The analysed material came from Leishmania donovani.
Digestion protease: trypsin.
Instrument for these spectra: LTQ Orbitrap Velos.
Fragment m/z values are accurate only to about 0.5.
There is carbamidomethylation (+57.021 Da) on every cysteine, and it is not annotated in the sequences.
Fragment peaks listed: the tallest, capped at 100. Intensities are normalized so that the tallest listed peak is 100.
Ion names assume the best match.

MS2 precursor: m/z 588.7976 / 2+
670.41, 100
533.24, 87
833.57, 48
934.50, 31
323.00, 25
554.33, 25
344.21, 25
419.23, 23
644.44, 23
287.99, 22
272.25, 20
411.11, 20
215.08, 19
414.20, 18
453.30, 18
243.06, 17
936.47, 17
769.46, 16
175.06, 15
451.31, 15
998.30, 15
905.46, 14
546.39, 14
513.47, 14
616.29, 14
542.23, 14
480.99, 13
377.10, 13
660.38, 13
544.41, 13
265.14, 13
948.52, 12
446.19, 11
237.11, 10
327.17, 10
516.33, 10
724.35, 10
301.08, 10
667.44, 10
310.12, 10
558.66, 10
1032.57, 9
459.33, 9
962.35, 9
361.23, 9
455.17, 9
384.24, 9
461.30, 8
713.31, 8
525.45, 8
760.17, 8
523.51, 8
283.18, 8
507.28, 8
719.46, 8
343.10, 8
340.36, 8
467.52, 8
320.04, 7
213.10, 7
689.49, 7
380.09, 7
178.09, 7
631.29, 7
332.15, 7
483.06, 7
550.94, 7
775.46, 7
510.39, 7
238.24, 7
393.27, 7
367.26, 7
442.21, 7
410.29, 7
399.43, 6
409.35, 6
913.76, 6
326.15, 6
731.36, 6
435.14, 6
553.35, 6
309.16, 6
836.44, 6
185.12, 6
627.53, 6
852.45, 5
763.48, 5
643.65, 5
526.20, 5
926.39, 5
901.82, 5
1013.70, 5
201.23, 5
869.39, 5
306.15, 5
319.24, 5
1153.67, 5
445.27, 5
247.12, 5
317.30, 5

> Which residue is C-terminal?
Arginine [R].

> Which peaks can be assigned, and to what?
175.06 y1 +R, 272.25 y2 +P, 419.23 y3 +F, 533.24 y4 +N, 670.41 y5 +H, 833.57 y6 +Y, 934.50 y7 +T, 243.06 b2 +LE, 344.21 b3 +T, 507.28 b4 +Y, 644.44 b5 +H, 905.46 b7 +NF, 516.33 y4-NH3, 326.15 b3-H2O, 215.08 a2

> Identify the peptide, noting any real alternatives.
LETYHNFPR
Posterior probability: 99%

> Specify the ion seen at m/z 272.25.
m/z 272.25 is assigned as y2, that is, the last 2 residues (PR), charge 1+.